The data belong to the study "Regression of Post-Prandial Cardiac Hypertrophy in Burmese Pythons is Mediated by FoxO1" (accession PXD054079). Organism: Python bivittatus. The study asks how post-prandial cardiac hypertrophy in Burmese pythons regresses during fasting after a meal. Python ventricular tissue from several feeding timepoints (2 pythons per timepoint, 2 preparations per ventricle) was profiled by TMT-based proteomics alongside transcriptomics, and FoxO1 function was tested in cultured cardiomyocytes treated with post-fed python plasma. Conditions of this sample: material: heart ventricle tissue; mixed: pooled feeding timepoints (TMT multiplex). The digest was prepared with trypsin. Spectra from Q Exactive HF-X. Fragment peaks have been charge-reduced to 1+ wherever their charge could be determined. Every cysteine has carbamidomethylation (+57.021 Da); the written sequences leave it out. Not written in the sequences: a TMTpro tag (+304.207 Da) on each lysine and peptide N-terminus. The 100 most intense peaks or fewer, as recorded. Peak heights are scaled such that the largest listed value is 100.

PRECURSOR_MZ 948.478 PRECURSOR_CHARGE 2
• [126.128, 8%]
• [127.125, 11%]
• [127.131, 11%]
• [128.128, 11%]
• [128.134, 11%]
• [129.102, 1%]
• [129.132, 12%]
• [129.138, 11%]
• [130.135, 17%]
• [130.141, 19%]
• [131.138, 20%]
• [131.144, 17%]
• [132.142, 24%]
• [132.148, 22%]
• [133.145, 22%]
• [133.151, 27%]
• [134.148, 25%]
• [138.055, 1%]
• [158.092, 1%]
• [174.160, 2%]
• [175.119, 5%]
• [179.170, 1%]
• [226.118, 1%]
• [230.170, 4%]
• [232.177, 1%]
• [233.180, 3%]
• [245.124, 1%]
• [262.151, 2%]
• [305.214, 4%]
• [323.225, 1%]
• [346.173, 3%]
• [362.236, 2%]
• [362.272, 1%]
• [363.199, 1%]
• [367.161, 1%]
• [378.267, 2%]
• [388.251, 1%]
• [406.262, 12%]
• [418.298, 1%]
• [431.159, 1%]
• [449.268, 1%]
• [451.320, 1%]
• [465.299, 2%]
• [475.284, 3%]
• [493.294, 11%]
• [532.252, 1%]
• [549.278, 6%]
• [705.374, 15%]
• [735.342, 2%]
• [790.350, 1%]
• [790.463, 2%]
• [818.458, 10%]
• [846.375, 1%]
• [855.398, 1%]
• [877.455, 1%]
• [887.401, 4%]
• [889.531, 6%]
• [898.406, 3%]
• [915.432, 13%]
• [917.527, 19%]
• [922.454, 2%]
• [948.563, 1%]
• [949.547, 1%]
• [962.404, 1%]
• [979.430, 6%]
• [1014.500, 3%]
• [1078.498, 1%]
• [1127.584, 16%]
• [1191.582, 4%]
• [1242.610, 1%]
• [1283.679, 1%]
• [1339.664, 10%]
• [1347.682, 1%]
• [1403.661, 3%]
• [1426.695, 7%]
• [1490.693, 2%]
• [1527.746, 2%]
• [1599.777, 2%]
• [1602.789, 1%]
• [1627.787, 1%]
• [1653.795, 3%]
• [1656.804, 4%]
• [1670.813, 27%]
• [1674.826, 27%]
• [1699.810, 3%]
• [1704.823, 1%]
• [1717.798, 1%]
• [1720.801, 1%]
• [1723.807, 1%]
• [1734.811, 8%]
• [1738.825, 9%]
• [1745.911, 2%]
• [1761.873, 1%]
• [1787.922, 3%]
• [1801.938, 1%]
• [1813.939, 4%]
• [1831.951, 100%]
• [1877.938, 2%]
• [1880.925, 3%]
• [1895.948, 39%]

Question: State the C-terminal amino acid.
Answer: Residue: arginine (R).

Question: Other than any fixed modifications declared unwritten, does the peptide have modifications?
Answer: Yes, it bears oxidation on M8.

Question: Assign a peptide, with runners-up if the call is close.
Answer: TSPDLVPM[Oxidation]GEWTSR
Est. probability: 0.99

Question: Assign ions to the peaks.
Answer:
- 126.13: tag reporter
- 127.13: tag reporter
- 127.13: tag reporter
- 128.13: tag reporter
- 128.13: tag reporter
- 129.13: tag reporter
- 129.14: tag reporter
- 130.14: tag reporter
- 130.14: tag reporter
- 131.14: tag reporter
- 131.14: tag reporter
- 132.14: tag reporter
- 132.15: tag reporter
- 133.15: tag reporter
- 133.15: tag reporter
- 134.15: tag reporter
- 158.09: y1-NH3+
- 175.12: y1+
- 245.12: y2-NH3+
- 262.15: y2+
- 305.21: tag ion
- 346.17: y3-NH3+
- 363.20: y3+
- 378.27: a1+
- 406.26: b1+
- 431.16: int(PM[Oxidation]GE)
- 465.30: a2+
- 475.28: b2-H2O+
- 493.29: b2+
- 532.25: y4-NH3+
- 549.28: y4+
- 705.37: b4+
- 735.34: y6+
- 790.46: a5+
- 818.46: b5+
- 889.53: a6+
- 915.43: y8-CH4SO+
- 917.53: b6+
- 962.40: y8-NH3+
- 979.43: y8+
- 1014.50: y9-CH4SO+
- 1078.50: y9+
- 1127.58: y10-CH4SO+
- 1191.58: y10+
- 1242.61: y11-CH4SO+
- 1283.68: b10-CH4SO+
- 1339.66: y12-CH4SO+
- 1347.68: b10+
- 1403.66: y12+
- 1426.70: y13-CH4SO+
- 1490.69: y13+
- 1895.95: prec+

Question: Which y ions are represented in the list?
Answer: y1, y2, y3, y4, y6, y8, y9, y10, y12 and y13.

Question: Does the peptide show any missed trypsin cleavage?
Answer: None.